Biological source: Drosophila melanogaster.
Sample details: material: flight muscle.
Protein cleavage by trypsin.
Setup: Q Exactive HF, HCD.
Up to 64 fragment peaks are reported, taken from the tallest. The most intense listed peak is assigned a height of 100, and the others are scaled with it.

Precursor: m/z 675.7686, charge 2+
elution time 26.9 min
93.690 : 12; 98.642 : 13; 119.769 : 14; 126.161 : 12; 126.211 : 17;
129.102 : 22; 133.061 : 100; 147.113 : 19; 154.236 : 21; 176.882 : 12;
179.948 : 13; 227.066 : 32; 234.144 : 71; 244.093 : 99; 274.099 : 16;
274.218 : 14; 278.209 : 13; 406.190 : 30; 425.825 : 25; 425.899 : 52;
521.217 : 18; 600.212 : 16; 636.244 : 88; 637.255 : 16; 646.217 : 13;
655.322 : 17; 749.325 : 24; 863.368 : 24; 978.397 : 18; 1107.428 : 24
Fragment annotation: y1 +K = 147.113, y2 +S = 234.144, y4 +GD = 406.190, y5 +D = 521.217, y6 +D = 636.244, y7 +I = 749.325, y8 +N = 863.368, y9 +D = 978.397, y10 +E = 1107.428, b2 +DQ = 244.093, y1-18 = 129.102, b2-17 = 227.066
Ranking: {"DQEDNIDDGDSK": "99%"}
Modified residues: none | Formula: C51H79N15O28 | Monoisotopic mass: 1349.5219 Da | Precursor mass error: +0.6 ppm | From protein: Golgi phosphoprotein 3 homolog sauron (sau, Q9VQ93) | Position in protein: 41-52